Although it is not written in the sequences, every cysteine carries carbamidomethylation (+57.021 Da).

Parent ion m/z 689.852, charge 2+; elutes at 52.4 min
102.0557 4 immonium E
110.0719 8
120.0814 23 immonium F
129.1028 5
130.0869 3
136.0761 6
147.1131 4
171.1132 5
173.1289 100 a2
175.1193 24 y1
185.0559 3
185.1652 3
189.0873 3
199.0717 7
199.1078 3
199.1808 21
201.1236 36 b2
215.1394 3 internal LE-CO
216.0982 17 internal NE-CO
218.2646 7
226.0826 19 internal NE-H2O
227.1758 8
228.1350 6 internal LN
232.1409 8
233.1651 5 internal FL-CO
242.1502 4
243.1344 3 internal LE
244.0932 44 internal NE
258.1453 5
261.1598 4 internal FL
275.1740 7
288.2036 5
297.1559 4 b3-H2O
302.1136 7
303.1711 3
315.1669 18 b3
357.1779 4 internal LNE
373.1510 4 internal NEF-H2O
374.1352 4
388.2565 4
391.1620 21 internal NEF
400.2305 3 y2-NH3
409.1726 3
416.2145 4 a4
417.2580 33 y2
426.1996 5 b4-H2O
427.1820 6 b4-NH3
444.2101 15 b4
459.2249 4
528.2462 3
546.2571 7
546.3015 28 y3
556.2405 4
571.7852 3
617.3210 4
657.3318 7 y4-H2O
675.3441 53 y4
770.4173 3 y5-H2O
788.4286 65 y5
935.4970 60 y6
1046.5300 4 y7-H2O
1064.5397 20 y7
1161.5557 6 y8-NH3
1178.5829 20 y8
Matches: {"SLNEFLEEK(+114.04)R": 0.99}
PTMs: a diglycine remnant of ubiquitin on K9
Chemical formula: C59H95N17O21
Matched intensity: 81%
Cleavages seen: 8 of 9
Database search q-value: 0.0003
From protein: Cytoplasmic dynein 2 heavy chain 1 (DYNC2H1, Q8NCM8)
Taxon: Homo sapiens
Measured neutral mass: 1377.689 Da
Order not shown by the fragments: S1-L2

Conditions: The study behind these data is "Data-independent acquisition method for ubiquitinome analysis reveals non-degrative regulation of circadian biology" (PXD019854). The sample under study is from Homo sapiens. Sample conditions: strain: U2OS; material: cells; treatment: MG132 (proteasome inhibitor); dose: 10 µM; time: 4 h; medium: DMEM with 10% fetal bovine serum; extract: diGly (K-ε-GG) antibody enrichment; fraction: pool P2. The protease here was trypsin. Setup: Q Exactive, HCD.